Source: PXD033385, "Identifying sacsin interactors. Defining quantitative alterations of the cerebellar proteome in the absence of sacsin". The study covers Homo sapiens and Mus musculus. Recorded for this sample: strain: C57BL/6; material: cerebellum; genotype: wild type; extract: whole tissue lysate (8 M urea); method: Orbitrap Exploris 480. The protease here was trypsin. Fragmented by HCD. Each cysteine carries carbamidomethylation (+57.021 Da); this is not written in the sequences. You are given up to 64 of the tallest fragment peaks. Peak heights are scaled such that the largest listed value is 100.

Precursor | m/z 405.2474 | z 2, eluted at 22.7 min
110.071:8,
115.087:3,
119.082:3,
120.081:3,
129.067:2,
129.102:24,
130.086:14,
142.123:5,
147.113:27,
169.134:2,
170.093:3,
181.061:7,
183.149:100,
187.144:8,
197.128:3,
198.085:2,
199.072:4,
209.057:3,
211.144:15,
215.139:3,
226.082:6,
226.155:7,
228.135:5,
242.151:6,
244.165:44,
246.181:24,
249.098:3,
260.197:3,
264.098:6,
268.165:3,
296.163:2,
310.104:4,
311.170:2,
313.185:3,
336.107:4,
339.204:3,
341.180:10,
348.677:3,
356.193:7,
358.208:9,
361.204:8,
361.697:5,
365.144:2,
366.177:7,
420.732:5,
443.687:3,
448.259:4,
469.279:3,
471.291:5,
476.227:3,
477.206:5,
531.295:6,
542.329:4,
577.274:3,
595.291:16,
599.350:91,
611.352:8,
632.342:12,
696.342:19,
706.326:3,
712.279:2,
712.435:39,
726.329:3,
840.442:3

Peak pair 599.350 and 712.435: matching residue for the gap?
gap=113.085; residue=leucine or isoleucine (L/I); residue mass=113.084

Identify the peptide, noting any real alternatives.
PIGALNPK
Probability: 0.99

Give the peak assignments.
183.149: a2+; 599.350: y6+; 244.165: y2+; 712.435: y7+; 147.113: y1+; 129.102: y1-H2O+; 211.144: b2+; 130.086: y1-NH3+; 341.180: y3-NH3+; 358.208: y3+; 356.193: int. GALN; 226.155: y2-H2O+; 242.151: int. IGA; 471.291: y4+; 228.135: int. LN; 542.329: y5+; 339.204: b4+; 268.165: b3+; 129.067: int. GA

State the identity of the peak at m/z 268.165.
m/z 268.165 is labelled b3+, which refers to the first 3 residues (PIG), charge 1+.

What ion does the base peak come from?
Assignment for m/z 183.149: a2+, i.e. the first 2 residues (PI), charge 1+, minus CO.